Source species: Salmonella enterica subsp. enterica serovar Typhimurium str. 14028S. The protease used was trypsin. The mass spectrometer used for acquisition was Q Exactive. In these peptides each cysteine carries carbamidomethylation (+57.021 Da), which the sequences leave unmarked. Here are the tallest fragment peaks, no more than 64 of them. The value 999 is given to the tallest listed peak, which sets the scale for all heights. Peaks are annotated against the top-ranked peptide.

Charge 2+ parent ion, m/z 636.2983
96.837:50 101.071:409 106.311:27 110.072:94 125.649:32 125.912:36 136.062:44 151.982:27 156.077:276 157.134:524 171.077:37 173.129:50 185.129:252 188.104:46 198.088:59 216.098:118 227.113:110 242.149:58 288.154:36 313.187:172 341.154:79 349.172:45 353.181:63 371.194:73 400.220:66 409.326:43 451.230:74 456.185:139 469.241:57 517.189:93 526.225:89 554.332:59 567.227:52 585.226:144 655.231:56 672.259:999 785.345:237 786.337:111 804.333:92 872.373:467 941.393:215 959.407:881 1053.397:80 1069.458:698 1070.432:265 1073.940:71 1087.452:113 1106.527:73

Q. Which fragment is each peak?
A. y1 = 156.077, y2 = 227.113, y3 = 341.154, y4 = 456.185, y5 = 585.226, y6 = 672.259, y7 = 785.345, y8 = 872.373, y9 = 959.407, b2 = 185.129, b3 = 313.187, b4 = 400.220, y6-NH3 = 655.231, y9-H2O = 941.393, y10-H2O = 1069.458, y10-NH3 = 1070.432, b5-H2O = 469.241, a2 = 157.134, internal QS-CO = 188.104, internal QS-H2O = 198.088, internal QS = 216.098, internal LQ = 242.149, internal SSI = 288.154, imm(Q) = 101.071, imm(H) = 110.072

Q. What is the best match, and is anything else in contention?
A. ALQSSISEDNAH
Estimated confidence: 99%

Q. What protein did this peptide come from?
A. UPF0352 protein YejL (yejL, Q7CQ70, Salmonella typhimurium), residues 64 to 75 (shared; other genes: 1).

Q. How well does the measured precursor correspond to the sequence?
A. Taking 636.2968 as the calculated m/z, the error equals +2.4 ppm.

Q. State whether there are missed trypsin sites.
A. Missed cleavages: none.